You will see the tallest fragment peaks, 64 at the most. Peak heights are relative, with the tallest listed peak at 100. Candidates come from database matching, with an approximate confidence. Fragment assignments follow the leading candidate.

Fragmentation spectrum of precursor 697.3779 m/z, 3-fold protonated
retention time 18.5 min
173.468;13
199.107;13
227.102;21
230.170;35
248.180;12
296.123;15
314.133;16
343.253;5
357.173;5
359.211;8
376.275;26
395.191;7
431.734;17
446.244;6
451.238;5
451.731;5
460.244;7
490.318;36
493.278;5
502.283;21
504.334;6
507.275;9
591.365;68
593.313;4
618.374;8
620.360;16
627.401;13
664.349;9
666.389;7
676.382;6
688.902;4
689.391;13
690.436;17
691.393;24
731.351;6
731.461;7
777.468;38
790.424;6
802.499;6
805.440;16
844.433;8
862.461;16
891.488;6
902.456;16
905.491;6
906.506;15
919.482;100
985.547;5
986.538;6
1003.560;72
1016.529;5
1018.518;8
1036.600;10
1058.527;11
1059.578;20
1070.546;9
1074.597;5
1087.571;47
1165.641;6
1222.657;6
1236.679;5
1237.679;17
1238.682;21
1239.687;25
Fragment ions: y1 376.275, y2 490.318, y3 591.365, y4 690.436, y5 777.468, y6 906.506, y7 1003.560, y7^2 502.283, y8 1074.597, b2 507.275, b3 620.360, b4 691.393, b5 805.440, b6 862.461, b7 919.482, b8 1016.529, b9 1087.571, y7-H2O 985.547, y7-NH3 986.538, y7-H2O^2 493.278, b7-NH3 902.456, b9-NH3 1070.546, a7 891.488, a9 1059.578, int. PE-CO 199.107, int. PE 227.102, int. PES-H2O 296.123, int. PES 314.133, int. PAPE 395.191, cleaved tag 230.170
What it could be:
1) (tmt)-YNLANGGPAPESVTNK(tmt) (99%)
PTMs: a TMT 6/10/11-plex tag on the N-terminus and a TMT 6/10/11-plex tag on K16 | Monoisotopic mass: 2089.1210 Da | Precursor error: -4.3 ppm | Bond coverage: 14 of 15 | Protein's organism: Chaetomium thermophilum | Neutral mass: 2089.112 Da
Likely also present: (tmt)-ESFALQNK(tmt), 2+, precursor 697.91. Ions: b2 446.244, b3 593.313, y3 618.374, b4 664.349, y4 731.461, y5 802.499, b6 905.491, y7 1036.600

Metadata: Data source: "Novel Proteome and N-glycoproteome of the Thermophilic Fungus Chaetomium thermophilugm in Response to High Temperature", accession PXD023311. The sample was prepared from Thermochaetoides thermophila. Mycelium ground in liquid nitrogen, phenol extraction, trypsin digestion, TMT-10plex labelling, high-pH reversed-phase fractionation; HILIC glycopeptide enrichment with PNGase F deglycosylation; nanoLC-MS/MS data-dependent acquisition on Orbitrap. Sample conditions: strain: CGMCC 3.17990; material: mycelium; medium: CCM medium; time: 3 days growth; temperature: 30, 50 and 55 °C mixed in one TMT set; fraction: 6. Proteins were subjected to digestion with trypsin. Fragmentation was carried out by HCD, with Q Exactive Plus as the instrument.